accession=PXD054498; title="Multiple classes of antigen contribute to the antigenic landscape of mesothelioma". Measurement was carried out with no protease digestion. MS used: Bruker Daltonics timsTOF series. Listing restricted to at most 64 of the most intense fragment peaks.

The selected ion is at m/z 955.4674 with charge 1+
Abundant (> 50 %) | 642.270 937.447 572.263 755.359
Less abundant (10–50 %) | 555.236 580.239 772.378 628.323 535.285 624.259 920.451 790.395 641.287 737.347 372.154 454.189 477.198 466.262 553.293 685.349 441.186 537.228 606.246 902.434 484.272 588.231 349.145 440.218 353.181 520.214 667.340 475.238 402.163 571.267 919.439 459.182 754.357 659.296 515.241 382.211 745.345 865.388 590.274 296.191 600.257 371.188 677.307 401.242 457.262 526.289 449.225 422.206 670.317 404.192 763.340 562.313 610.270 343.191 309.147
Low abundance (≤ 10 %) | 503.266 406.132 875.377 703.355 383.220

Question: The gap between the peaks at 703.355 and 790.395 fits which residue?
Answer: The residue mass of serine (S) is 87.032, which matches the gap of 87.040.

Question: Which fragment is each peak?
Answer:
454.189	y5
555.236	y6 +T
642.270	y7 +S
755.359	y8 +I
401.242	b4
703.355	b8
790.395	b9 +S
349.145	y4-H2O
537.228	y6-H2O
624.259	y7-H2O
737.347	y8-H2O
484.272	b5-H2O
628.323	b7-H2O
685.349	b8-H2O
772.378	b9-H2O
937.447	precursor-H2O

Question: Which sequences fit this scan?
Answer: ISISTSGGSF (confidence 0.99)

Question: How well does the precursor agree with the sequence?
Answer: The calculated m/z equals 955.4731; accordingly, the error equals -6.0 ppm.

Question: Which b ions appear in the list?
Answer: b4, b8 and b9.

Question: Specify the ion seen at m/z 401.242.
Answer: That's b4 at m/z 401.242, in other words the first 4 residues (ISIS), charge 1+.